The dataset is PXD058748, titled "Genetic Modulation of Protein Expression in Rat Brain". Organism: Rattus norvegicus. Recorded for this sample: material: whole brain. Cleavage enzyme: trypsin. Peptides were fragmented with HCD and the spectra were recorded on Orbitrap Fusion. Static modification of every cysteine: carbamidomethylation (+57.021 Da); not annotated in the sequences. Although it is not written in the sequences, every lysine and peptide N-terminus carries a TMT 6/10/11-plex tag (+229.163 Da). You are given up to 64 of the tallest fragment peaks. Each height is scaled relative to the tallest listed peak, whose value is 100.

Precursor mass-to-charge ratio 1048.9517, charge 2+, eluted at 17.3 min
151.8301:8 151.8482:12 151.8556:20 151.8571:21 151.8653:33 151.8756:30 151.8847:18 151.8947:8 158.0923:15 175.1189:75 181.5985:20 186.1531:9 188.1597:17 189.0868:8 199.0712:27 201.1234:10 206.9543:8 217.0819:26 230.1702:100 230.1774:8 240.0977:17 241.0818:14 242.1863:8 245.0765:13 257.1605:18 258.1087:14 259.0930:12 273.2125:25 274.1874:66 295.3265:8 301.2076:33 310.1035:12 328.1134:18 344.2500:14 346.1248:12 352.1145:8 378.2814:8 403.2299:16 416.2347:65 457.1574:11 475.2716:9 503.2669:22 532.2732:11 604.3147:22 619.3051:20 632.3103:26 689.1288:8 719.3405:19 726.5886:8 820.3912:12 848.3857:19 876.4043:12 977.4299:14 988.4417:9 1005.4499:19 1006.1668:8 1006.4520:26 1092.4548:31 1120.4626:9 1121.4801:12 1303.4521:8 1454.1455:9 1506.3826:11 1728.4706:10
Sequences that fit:
- ADSESEEDEQESEEVR [near certain, 99%]
PTMs: only the fixed ones; Error: +1.0 ppm; Explained intensity: 66%
Assigned peaks: 175.1189 [y1 +R], 274.1874 [y2 +V], 403.2299 [y3 +E], 532.2732 [y4 +E], 619.3051 [y5 +S], 876.4043 [y7 +QE], 1005.4499 [y8 +E], 301.2076 [b1 +A], 416.2347 [b2 +D], 503.2669 [b3 +S], 632.3103 [b4 +E], 719.3405 [b5 +S], 848.3857 [b6 +E], 977.4299 [b7 +E], 1092.4548 [b8 +D], 158.0923 [y1-17], 257.1605 [y2-17], 273.2125 [a1], 475.2716 [a3], 604.3147 [a4], 820.3912 [a6], 189.0868 [SE-28 internal], 199.0712 [SE-18 internal], 217.0819 [SE internal], 240.0977 [EQ-18 internal], 241.0818 [EE-18 internal], 245.0765 [ED internal], 258.1087 [EQ internal], 259.0930 [EE internal], 328.1134 [ESE-18 internal], 346.1248 [ESE internal], 230.1702 [intact tag]